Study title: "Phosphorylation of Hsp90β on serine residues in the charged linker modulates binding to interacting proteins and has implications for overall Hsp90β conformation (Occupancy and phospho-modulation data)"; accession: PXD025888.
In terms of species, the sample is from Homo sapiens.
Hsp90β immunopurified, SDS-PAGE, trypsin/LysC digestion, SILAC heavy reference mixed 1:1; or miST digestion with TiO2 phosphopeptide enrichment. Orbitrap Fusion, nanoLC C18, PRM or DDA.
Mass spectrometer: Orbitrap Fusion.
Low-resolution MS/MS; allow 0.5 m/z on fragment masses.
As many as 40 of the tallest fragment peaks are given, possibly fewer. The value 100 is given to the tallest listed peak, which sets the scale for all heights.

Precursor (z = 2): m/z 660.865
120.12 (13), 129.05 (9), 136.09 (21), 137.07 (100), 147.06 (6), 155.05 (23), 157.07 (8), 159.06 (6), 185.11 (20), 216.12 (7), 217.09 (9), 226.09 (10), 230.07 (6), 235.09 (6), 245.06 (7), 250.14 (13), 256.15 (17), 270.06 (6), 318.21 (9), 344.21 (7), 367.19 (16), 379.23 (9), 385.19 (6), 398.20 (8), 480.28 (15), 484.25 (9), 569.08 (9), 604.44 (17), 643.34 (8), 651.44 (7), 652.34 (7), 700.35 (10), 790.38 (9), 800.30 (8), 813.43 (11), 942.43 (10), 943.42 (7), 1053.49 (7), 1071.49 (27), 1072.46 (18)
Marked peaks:
137.07  y1-18
1071.49  y9
155.05  y1
1072.46  y9 iso1
604.44  y10^2+
256.15  y2
367.19  y3-18
480.28  a4
250.14  b2
813.43  y7
700.35  y6
942.43  y8
379.23  b3
484.25  y4
398.20  y7-18^2+
1053.49  y9-18
943.42  y8 iso1
385.19  y3
Top hit: LK(+8)EELSEVETK(+8) (near certain, 99%)
Elemental formula: C44[13C]12H97N9[15N]4O22 | Monoisotopic mass: 1319.7155 Da | Share of listed intensity explained: 62% | Bond coverage: 9 of 10 | Source protein: Early endosome antigen 1 (EEA1, Q15075)